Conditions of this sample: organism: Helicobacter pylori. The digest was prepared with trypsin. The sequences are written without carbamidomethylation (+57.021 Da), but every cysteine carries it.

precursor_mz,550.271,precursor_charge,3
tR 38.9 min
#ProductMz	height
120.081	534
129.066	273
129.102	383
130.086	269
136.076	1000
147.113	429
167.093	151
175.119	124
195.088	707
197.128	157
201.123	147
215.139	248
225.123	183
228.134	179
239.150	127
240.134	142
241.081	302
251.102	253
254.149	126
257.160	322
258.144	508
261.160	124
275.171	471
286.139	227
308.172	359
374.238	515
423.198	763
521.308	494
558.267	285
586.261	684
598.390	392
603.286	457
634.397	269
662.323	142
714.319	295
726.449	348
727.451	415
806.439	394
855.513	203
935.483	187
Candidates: {"GHLDYQEGDLFVQK": 0.99}
Modified residues: none
Molecular formula: C74H109N19O24
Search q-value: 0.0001
Annotation:
ion	m/z
Y immonium	136.076
b4	423.198
b2	195.088
b5	586.261
F immonium	120.081
y3	374.238
y2-NH3	258.144
y4	521.308
y2	275.171
y1	147.113
y7	806.439
y1-H2O	129.102
b3	308.172
y2-H2O	257.160
b6	714.319
a5	558.267
y1-NH3	130.086
y5	634.397
internal GDL	286.139
y8	935.483
internal VQ	228.134
a2	167.093
y4 2+	261.160